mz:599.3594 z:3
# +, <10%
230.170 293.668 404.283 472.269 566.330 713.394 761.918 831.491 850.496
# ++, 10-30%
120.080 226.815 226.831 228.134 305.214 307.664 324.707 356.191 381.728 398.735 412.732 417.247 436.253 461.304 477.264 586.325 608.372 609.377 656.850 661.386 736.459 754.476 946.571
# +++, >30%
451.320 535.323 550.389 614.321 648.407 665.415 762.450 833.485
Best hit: (+304.21)-MVINALNAN(+0.98)VK(+304.21)
Reliability: 0.99
Other contenders: -
Precursor mass error: +2.3 ppm; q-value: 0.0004; Residues whose order the peaks leave open: none
Assigned peaks:
228.134 → internal IN
305.214 → intact tag
436.253 → b1+
451.320 → y1+
535.323 → b2+
550.389 → y2+
648.407 → b3+
665.415 → y3+
736.459 → y4+
762.450 → b4+
833.485 → b5+
850.496 → y5+
946.571 → b6+

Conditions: Proteins were cut into peptides with trypsin. Note that the instrument was Orbitrap Fusion Lumos.